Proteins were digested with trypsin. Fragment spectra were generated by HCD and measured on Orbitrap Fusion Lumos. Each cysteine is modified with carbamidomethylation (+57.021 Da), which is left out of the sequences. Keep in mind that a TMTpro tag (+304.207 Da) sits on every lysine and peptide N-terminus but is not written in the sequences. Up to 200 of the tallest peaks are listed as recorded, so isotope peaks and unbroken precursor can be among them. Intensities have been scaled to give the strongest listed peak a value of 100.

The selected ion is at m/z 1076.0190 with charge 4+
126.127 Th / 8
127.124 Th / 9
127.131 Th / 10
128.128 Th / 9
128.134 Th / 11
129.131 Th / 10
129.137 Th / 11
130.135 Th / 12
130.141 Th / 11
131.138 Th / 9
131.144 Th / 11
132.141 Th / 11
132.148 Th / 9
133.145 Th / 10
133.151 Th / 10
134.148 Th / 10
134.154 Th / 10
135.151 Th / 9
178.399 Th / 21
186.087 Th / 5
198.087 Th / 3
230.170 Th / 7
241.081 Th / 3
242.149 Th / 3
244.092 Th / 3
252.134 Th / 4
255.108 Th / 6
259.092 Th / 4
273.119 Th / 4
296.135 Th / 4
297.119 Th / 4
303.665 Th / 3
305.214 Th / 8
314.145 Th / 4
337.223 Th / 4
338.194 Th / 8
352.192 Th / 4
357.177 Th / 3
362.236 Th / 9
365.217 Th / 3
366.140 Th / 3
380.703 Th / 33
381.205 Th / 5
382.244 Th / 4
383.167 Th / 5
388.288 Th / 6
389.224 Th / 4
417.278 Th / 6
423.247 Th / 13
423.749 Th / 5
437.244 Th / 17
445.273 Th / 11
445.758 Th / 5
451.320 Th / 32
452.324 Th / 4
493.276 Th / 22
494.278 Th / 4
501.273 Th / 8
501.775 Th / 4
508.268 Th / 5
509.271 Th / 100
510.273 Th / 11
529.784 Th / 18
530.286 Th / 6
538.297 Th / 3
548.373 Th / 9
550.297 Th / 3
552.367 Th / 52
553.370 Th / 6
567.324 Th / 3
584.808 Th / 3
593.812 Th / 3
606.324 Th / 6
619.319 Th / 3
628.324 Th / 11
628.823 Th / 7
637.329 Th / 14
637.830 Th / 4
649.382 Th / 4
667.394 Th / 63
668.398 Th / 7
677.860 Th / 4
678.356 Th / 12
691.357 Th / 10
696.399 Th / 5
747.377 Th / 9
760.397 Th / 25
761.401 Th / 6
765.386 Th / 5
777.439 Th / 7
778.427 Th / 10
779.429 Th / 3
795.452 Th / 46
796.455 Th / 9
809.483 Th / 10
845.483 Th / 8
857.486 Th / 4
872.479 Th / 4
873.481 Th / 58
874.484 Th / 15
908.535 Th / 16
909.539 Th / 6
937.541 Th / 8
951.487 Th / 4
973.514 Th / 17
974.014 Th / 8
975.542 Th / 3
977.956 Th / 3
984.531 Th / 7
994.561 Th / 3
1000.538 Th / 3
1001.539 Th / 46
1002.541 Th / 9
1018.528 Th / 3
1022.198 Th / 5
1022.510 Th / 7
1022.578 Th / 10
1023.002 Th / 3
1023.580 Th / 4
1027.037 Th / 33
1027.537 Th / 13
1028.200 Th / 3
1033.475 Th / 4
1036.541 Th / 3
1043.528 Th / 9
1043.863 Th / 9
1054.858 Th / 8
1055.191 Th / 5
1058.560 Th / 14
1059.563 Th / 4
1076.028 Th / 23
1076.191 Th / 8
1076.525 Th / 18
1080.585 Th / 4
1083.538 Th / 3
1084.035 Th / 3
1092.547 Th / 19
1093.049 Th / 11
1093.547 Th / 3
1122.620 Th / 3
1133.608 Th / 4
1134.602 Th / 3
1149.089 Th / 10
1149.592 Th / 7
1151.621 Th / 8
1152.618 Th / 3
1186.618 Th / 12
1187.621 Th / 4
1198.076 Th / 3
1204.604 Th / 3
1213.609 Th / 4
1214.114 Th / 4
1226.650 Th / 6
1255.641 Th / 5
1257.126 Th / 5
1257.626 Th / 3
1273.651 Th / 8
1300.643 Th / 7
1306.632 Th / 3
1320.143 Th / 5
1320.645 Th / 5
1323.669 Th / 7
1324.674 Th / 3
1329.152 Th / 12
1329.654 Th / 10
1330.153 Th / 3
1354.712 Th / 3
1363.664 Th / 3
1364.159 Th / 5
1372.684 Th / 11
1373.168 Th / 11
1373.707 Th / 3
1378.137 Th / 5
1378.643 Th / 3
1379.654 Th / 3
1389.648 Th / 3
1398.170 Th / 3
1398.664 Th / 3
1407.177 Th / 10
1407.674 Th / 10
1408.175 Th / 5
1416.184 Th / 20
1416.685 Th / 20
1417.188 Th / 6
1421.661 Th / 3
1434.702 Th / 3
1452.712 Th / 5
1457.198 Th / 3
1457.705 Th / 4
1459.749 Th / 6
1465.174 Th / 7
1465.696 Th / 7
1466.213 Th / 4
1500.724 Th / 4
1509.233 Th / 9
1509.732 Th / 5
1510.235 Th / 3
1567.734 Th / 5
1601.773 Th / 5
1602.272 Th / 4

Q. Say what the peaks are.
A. 126.127: reporter ion; 127.124: reporter ion; 127.131: reporter ion; 128.128: reporter ion; 128.134: reporter ion; 129.131: reporter ion; 129.137: reporter ion; 130.135: reporter ion; 130.141: reporter ion; 131.138: reporter ion; 131.144: reporter ion; 132.141: reporter ion; 132.148: reporter ion; 133.145: reporter ion; 133.151: reporter ion; 134.148: reporter ion; 134.154: reporter ion; 135.151: reporter ion; 186.087: int QG; 242.149: int LQ; 244.092: int EN; 252.134: int PPG; 255.108: int GQS-H2O; 273.119: int GQS; 305.214: tag ion; 314.145: int QGQ; 357.177: int ENL; 362.236: b1; 365.217: int PPGL; 389.224: y4-H2O²⁺; 445.273: b2-CH4SO; 451.320: y1; 452.324: y1 M+1; 493.276: int PPGLQ; 494.278: int PPGLQ M+1; 509.271: b2; 510.273: b2 M+1; 550.297: int PPGLQG; 552.367: y2; 553.370: y2 M+1; 606.324: b3; 649.382: y3-H2O; 667.394: y3; 668.398: y3 M+1; 696.399: b5-CH4SO; 760.397: b5; 761.401: b5 M+1; 777.439: y4-H2O; 778.427: y4-NH3; 779.429: y4-NH3 M+1; 795.452: y4; 796.455: y4 M+1; 809.483: b6-CH4SO; 845.483: a6; 873.481: b6; 874.484: b6 M+1; 908.535: y5; 909.539: y5 M+1; 937.541: b7-CH4SO; 994.561: b8-CH4SO; 1001.539: b7; 1002.541: b7 M+1; 1022.578: y6; 1023.580: y6 M+1; 1058.560: b8; 1059.563: b8 M+1; 1092.547: y14-H3PO4²⁺; 1093.049: y14-H3PO4²⁺ M+1; 1093.547: y14-H3PO4²⁺ M+2; 1122.620: b9-CH4SO; 1133.608: y7-H2O; 1134.602: y7-H2O M+1; 1149.089: y15-H3PO4²⁺; 1149.592: y15-H3PO4²⁺ M+1; 1151.621: y7; 1152.618: y7 M+1; 1186.618: b9; 1187.621: b9 M+1; 1198.076: y15²⁺; 1213.609: y16-H3PO4²⁺; 1214.114: y16-H3PO4²⁺ M+1; 1226.650: b19²⁺; 1255.641: b10-H2O; 1257.126: y17-H3PO4²⁺; 1257.626: y17-H3PO4²⁺ M+1; 1273.651: b10; 1300.643: y18-H3PO4²⁺; 1306.632: y9-NH3; 1323.669: y9; 1324.674: y9 M+1; 1329.152: y19-H3PO4²⁺; 1329.654: y19-H3PO4²⁺ M+1; 1330.153: y19-H3PO4²⁺ M+2; 1354.712: b11-H2O; 1378.137: y19²⁺; 1378.643: y19²⁺ M+1; 1416.184: b22-H2O²⁺; 1416.685: b22-H2O²⁺ M+1; 1417.188: b22-H2O²⁺ M+2; 1421.661: y20²⁺; 1434.702: y10-H2O; 1452.712: y10; 1459.749: b12; 1465.174: y21²⁺; 1567.734: y11; 1601.773: y25-H3PO4²⁺; 1602.272: y25-H3PO4²⁺ M+1

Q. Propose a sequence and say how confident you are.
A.
#1 GM[Oxidation]PPGLQGQSVSSGSSEIKS[Phospho]DDEGDENLQDTK: near certain, 98%

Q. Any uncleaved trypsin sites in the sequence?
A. Missed sites: 1, after K19.